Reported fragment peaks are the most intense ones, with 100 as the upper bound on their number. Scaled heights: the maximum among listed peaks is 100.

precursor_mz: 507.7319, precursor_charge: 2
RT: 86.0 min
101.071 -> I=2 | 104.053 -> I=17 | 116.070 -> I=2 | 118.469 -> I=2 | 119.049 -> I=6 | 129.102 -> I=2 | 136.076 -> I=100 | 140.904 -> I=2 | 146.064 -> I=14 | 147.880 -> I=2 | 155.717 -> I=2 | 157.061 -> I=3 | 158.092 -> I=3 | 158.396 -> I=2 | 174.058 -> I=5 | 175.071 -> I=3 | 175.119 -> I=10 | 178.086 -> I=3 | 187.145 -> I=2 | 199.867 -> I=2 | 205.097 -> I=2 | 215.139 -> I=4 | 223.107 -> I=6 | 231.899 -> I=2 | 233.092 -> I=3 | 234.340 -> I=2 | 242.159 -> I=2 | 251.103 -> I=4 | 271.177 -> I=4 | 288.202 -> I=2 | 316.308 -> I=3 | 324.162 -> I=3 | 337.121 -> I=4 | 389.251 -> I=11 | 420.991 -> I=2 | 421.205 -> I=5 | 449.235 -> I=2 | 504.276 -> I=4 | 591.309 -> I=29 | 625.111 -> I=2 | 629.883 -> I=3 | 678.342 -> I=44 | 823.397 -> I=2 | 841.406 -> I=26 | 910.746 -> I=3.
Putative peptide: (ac)-MYSSDTIR - 99%
Modified residues: acetylation on the N-terminus
Formula: C42H67N11O16S
Mass error: +0.4 ppm
Cleavages seen: 7 of 7
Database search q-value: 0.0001
Protein match: BMA-IFB-1, isoform c (Bma-ifb-1, A0A1P6BX56)
Taxon: Brugia malayi
Observed mass: 1013.449 Da
Residues the ladder does not order: none
Ions assigned: 175.119: y1+; 288.202: y2+; 389.251: y3+; 504.276: y4+; 591.309: y5+; 678.342: y6+; 841.406: y7+; 421.205: y7++; 174.058: b1+; 337.121: b2+; 158.092: y1-NH3+; 271.177: y2-NH3+; 823.397: y7-H2O+; 146.064: a1+; 157.061: int(SS-H2O); 175.071: int(SS); 187.145: int(TI-CO); 215.139: int(TI); 223.107: int(YS-CO); 233.092: int(YS-H2O); 251.103: int(YS); 104.053: imm M; 136.076: imm Y

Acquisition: The biological source of the sample is Brugia malayi. The sample was digested using trypsin. MS used: Q Exactive.